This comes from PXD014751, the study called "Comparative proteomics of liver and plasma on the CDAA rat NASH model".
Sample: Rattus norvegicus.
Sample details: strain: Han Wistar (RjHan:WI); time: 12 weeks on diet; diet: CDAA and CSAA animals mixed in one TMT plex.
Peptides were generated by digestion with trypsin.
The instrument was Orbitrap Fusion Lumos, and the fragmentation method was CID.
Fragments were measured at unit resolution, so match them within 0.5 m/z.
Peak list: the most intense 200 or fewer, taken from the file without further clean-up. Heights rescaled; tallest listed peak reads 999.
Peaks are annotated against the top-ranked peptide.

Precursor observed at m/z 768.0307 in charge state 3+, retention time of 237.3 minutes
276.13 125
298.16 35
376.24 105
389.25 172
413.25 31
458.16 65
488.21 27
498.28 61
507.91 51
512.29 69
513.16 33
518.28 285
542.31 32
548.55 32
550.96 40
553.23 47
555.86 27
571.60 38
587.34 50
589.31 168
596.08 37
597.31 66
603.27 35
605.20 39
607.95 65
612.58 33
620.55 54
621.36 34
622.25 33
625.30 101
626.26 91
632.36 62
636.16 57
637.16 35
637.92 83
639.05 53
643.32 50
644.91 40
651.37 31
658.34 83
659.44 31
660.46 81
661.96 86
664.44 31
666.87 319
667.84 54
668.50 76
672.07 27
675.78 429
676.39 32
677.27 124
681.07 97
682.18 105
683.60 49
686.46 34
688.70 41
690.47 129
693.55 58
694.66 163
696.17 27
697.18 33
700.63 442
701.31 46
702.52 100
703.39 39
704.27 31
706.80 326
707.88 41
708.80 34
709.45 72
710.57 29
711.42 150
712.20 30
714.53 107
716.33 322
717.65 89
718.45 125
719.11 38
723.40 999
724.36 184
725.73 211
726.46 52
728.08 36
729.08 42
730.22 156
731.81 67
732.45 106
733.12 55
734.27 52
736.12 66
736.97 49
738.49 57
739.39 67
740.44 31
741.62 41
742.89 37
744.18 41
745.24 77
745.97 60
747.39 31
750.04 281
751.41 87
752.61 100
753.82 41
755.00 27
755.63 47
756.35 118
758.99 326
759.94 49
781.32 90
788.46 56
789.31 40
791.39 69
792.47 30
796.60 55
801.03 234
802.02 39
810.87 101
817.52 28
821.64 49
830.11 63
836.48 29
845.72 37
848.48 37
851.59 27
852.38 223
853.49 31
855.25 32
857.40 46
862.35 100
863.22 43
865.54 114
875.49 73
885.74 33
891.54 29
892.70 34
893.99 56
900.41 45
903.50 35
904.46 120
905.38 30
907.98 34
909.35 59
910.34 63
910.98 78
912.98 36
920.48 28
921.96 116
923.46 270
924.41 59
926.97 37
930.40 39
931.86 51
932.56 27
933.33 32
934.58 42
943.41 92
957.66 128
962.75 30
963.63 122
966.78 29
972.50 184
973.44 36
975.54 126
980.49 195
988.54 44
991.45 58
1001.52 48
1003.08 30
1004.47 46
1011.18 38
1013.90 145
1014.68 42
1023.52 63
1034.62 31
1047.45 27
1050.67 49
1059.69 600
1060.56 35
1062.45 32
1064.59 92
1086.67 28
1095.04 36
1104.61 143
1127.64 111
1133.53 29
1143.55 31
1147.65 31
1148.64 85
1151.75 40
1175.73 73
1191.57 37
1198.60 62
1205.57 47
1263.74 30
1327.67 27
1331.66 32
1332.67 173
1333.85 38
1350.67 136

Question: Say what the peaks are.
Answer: 1059.69 -> y21 2+ | 518.28 -> y4 | 923.46 -> b10 | 852.38 -> b9 | 725.73 -> y14 2+ | 980.49 -> b11 | 389.25 -> y3 | 589.31 -> y5 | 1013.90 -> b21 2+ | 1104.61 -> y10 | 690.47 -> y13 2+ | 957.66 -> b20 2+ | 975.54 -> y9 or y19 2+ | 276.13 -> y2 | 904.46 -> y8 | 1127.64 -> b12 | 810.87 -> y16 2+ | 1064.59 -> b22 2+ | 781.32 -> b8 | 661.96 -> y12 2+ | 660.46 -> y6 | 1198.60 -> b13 | 924.41 -> b10 13C | 553.23 -> b6 | 853.49 -> b9 13C | 905.38 -> y8 13C | 1327.67 -> b14

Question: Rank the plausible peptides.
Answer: (ac)-AAPAEAEVAAGFAEADEAAELTR (99%)